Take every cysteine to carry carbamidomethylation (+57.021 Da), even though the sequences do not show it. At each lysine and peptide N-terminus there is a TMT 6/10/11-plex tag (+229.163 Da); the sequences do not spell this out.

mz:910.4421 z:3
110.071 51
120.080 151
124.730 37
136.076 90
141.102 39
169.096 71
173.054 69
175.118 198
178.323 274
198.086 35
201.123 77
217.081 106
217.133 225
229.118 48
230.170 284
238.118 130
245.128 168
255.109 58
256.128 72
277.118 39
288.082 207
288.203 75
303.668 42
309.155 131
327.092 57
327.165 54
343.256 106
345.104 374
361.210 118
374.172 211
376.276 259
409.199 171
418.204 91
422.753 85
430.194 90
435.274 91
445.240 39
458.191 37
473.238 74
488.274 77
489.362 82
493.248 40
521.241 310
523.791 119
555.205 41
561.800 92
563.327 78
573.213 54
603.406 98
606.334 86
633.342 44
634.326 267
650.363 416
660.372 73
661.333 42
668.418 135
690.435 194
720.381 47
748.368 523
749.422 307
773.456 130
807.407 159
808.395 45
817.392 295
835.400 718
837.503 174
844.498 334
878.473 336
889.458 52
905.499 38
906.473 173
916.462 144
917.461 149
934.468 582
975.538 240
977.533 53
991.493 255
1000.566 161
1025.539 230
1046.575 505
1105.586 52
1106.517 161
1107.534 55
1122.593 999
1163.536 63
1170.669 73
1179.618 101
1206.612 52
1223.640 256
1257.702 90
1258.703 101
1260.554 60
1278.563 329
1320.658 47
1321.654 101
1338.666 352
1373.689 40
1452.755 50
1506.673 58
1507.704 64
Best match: MCINSVGN[Deamidated]GDIDTPFEVSQFLR (confident, 99%)
Theoretical neutral mass: 2728.3039 Da
Precursor error: +0.2 ppm
Intensity explained: 63%
Bonds covered: 20 of 21
Protein: Translin-associated protein X (TSNAX, Q99598)
Residues: 201-222
Protein's organism: Homo sapiens
Peak annotations:
120.080  immonium F
173.054  int(GN[Deamidated])
175.118  y1
201.123  int(DI-CO)
217.081  int(DT)
217.133  int(PF-CO)
229.118  int(DI)
230.170  intact tag
245.128  int(PF)
277.118  int(FE)
288.082  int(N[Deamidated]GD)
288.203  y2
345.104  int(GN[Deamidated]GD)
361.210  b1
374.172  int(PFE)
435.274  y3
473.238  int(PFEV)
493.248  a2
521.241  b2
561.800  y9 2+
563.327  y4
606.334  a3
634.326  b3
650.363  y5
748.368  b4
807.407  a5
817.392  b5-H2O
835.400  b5
878.473  y7
906.473  a6
916.462  b6-H2O
917.461  b6-H2O 13C
934.468  b6
991.493  b7
1025.539  y8
1106.517  b8
1122.593  y9
1163.536  b9
1206.612  y10-NH3
1223.640  y10
1260.554  b10-H2O
1278.563  b10
1320.658  y11-H2O
1338.666  y11
1506.673  b12

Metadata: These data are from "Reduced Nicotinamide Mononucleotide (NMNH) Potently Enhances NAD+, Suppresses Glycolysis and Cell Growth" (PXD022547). The sample originates from Homo sapiens. Sample conditions: material: cultured cells. The proteins had been digested by trypsin. Data were collected with HCD fragmentation on Orbitrap Fusion Lumos.